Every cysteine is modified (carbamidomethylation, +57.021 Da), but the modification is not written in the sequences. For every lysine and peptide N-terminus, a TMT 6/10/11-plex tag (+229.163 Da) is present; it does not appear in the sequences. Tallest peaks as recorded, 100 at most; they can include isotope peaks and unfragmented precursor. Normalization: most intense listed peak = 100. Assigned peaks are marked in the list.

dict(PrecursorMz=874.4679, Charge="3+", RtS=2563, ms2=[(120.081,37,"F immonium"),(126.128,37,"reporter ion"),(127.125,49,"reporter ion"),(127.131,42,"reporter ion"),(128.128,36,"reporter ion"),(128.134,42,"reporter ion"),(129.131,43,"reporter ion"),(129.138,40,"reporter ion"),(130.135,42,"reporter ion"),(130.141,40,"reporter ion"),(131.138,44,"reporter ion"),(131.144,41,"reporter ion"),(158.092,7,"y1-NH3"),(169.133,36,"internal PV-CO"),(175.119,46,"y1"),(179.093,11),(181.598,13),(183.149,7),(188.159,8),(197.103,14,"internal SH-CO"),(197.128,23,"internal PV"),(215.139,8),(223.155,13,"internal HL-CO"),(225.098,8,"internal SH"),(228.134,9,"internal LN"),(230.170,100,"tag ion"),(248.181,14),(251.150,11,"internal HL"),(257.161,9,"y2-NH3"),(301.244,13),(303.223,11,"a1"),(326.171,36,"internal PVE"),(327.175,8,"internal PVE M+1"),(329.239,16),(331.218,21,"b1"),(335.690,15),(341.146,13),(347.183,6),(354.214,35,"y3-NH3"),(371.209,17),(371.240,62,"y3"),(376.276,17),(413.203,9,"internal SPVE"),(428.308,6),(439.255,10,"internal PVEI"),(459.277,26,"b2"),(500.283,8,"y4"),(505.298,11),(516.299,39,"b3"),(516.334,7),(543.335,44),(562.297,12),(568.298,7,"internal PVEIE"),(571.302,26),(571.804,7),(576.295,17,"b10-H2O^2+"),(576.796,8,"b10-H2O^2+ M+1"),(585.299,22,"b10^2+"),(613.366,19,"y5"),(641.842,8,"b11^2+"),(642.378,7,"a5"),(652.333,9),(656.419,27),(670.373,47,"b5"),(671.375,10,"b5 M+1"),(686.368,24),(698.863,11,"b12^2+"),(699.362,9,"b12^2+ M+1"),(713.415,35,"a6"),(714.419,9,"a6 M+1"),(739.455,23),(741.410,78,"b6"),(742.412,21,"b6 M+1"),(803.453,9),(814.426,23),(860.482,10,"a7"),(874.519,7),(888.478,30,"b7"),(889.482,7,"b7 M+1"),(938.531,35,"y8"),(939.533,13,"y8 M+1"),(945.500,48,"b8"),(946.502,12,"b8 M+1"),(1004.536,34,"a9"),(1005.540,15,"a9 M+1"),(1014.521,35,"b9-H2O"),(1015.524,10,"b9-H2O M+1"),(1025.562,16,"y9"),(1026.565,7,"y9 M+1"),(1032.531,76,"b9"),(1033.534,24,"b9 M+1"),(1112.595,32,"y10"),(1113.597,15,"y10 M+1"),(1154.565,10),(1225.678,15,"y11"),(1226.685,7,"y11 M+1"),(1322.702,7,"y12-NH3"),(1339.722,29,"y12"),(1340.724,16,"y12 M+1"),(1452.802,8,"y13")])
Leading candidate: TQGPGAFGSHLNLSSPVEIEPVR
Confidence in the match: 0.99
Runners-up: -
Calculated mass: 2620.3812 Da; Mass error: +0.3 ppm; Matched intensity: 82%; Bonds covered: 18 of 22; Protein's organism: Rattus norvegicus; Observed mass: 2620.382 Da; Order taken from the database: P4-G5, P16-E18, P21-V22

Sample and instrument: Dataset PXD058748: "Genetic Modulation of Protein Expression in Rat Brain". The biological source of the sample is Rattus norvegicus. Sample conditions: material: whole brain. Cleavage enzyme: trypsin. Acquisition details: instrument Orbitrap Fusion, fragmentation HCD.